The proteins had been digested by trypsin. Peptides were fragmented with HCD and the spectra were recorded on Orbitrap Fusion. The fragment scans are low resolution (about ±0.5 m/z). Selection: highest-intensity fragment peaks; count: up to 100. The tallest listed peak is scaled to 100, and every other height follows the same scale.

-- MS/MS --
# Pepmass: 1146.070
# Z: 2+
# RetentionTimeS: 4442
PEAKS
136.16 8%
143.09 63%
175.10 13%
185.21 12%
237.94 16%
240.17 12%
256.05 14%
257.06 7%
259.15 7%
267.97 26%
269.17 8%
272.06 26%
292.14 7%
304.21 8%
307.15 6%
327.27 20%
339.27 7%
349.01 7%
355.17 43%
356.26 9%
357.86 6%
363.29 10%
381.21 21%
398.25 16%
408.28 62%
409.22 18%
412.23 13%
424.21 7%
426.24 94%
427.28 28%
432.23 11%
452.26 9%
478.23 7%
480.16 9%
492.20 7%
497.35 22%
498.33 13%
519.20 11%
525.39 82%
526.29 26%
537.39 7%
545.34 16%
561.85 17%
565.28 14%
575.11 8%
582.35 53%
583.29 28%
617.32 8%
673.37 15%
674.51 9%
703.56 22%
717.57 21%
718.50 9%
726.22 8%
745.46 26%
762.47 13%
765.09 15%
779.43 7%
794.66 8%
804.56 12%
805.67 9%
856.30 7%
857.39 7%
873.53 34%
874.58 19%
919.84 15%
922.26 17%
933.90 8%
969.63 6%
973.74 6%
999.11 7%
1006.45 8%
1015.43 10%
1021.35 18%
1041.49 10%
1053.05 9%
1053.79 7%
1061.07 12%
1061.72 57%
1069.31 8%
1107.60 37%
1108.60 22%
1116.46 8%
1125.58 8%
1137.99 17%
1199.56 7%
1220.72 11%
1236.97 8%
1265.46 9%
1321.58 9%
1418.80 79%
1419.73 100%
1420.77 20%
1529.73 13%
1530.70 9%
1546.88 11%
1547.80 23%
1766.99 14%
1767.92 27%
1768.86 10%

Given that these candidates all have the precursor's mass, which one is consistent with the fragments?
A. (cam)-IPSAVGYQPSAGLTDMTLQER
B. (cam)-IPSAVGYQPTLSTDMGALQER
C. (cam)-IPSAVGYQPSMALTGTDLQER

(cam)-IPSAVGYQPTLSTDMGALQER (B). The b and y ion matches total 18 for A, 22 for B and 20 for C.

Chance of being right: 90%
Peak annotations:
y1 175.10
y2 304.21
y3 432.23
y4 545.34
y6 673.37
y7 804.56
y10 1107.60
y11 1220.72
y12 1321.58
y13 1418.80
y14 1546.88
y16 1766.99
y20(2+) 1061.07
b3 355.17
b4 426.24
b5 525.39
b6 582.35
b7 745.46
b8 873.53
y14-18(2+) 765.09
b4-18 408.28
a1 143.09
a2 240.17
a3 327.27
a4 398.25
a5 497.35
immonium Y 136.16
b3 M+1 356.26
b4-18 M+1 409.22
b4 M+1 427.28
b5 M+1 526.29
y6 M+1 674.51
b8 M+1 874.58
y10 M+1 1108.60